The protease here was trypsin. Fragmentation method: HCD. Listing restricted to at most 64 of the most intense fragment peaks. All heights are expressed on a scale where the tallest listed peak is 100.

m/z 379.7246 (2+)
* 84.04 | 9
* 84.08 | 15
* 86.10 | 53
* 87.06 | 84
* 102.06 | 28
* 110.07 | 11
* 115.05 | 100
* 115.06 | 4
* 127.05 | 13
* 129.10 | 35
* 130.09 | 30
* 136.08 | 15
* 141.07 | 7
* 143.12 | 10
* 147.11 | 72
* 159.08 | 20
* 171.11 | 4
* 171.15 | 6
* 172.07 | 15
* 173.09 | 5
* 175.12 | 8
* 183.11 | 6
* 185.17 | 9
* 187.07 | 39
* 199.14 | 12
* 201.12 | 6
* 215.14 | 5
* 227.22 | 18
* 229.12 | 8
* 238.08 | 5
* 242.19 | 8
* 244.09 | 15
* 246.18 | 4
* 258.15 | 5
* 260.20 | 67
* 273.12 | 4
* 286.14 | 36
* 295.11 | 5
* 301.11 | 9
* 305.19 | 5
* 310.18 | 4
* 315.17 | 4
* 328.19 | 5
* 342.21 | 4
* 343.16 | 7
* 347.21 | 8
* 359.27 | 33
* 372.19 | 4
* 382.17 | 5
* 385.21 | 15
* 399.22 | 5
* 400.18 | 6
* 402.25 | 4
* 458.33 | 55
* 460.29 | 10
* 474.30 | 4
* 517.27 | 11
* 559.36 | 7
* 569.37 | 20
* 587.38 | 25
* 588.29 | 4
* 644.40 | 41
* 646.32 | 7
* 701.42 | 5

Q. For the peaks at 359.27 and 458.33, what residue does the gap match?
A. Gap: 99.06 | Match: valine (V) | Residue mass: 99.07

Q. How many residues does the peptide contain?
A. Its length is 8 residues.

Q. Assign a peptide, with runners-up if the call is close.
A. GGGEVVLK (99%)

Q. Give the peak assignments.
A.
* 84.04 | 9 [Imm-E-H2O]
* 84.08 | 15 [Imm-K-NH3]
* 86.10 | 53 [Imm-L/I]
* 87.06 | 84 [a2]
* 102.06 | 28 [Imm-E]
* 110.07 | 11 [?]
* 115.05 | 100 [b2]
* 115.06 | 4 [?]
* 127.05 | 13 [?]
* 129.10 | 35 [y1-H2O]
* 130.09 | 30 [y1-NH3]
* 136.08 | 15 [?]
* 141.07 | 7 [?]
* 143.12 | 10 [?]
* 147.11 | 72 [y1]
* 159.08 | 20 [internal GE-CO]
* 171.11 | 4 [?]
* 171.15 | 6 [internal VV-CO]
* 172.07 | 15 [b3]
* 173.09 | 5 [?]
* 175.12 | 8 [?]
* 183.11 | 6 [?]
* 185.17 | 9 [?]
* 187.07 | 39 [internal GE]
* 199.14 | 12 [internal VV]
* 201.12 | 6 [internal EV-CO]
* 215.14 | 5 [?]
* 227.22 | 18 [?]
* 229.12 | 8 [internal EV]
* 238.08 | 5 [?]
* 242.19 | 8 [y2-H2O]
* 244.09 | 15 [internal GGE]
* 246.18 | 4 [?]
* 258.15 | 5 [?]
* 260.20 | 67 [y2]
* 273.12 | 4 [a4]
* 286.14 | 36 [internal GEV]
* 295.11 | 5 [?]
* 301.11 | 9 [b4]
* 305.19 | 5 [?]
* 310.18 | 4 [internal EVV-H2O]
* 315.17 | 4 [?]
* 328.19 | 5 [internal EVV]
* 342.21 | 4 [y7-H2O²⁺]
* 343.16 | 7 [internal GGEV]
* 347.21 | 8 [?]
* 359.27 | 33 [y3]
* 372.19 | 4 [a5]
* 382.17 | 5 [b5-H2O]
* 385.21 | 15 [internal GEVV]
* 399.22 | 5 [?]
* 400.18 | 6 [b5]
* 402.25 | 4 [?]
* 458.33 | 55 [y4]
* 460.29 | 10 [?]
* 474.30 | 4 [?]
* 517.27 | 11 [?]
* 559.36 | 7 [?]
* 569.37 | 20 [y5-H2O]
* 587.38 | 25 [y5]
* 588.29 | 4 [?]
* 644.40 | 41 [y6]
* 646.32 | 7 [?]
* 701.42 | 5 [y7]

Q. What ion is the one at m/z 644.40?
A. m/z 644.40 is assigned as y6, that is, the last 6 residues (GEVVLK), charge 1+.

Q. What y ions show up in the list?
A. y1, y2, y3, y4, y5, y6 and y7.

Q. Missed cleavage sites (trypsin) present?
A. No missed cleavages.